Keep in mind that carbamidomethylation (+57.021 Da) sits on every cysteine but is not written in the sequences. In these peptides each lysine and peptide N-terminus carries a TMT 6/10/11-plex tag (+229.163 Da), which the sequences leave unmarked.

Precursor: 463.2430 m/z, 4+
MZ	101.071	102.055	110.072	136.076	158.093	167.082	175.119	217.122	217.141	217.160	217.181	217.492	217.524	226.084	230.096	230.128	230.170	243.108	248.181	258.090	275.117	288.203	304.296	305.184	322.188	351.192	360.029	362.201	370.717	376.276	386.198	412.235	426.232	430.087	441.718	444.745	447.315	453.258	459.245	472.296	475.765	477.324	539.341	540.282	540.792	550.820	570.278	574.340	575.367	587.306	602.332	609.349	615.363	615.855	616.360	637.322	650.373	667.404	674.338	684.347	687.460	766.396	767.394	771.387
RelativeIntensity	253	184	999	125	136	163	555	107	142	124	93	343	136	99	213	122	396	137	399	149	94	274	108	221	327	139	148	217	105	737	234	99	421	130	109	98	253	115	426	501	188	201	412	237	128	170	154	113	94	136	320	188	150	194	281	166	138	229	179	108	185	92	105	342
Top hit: IEHNQVEPSQHFR
Certainty: high, 99%
Chemical formula: C78[13C]4H125N24[15N]O24
Calculated mass: 1848.9434 Da
Error: -0.3 ppm
Intensity explained: 47%
Cleavages seen: 11 of 12
Species: Rattus norvegicus
Measured neutral mass: 1848.943 Da
Residues whose order the peaks leave open: I1-E2
Peak identities: 101.07 [immonium Q], 102.06 [immonium E], 110.07 [immonium H], 158.09 [y1-NH3], 175.12 [y1], 230.13 [y3 2+], 230.17 [tag ion], 243.11 [int NQ], 305.18 [b3 2+], 322.19 [y2], 362.20 [b4 2+], 386.20 [y6 2+], 426.23 [b5 2+], 441.72 [y7-H2O 2+], 459.25 [y3], 472.30 [b2], 475.77 [b6 2+], 540.28 [b7 2+], 570.28 [y4-NH3], 587.31 [y4], 609.35 [b3], 674.34 [y5], 771.39 [y6]

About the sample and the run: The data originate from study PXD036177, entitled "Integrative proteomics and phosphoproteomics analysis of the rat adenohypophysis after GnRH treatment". Sample: Rattus norvegicus. Proteins were proteolysed with trypsin. MS2 spectra: HCD, acquired on Q Exactive HF.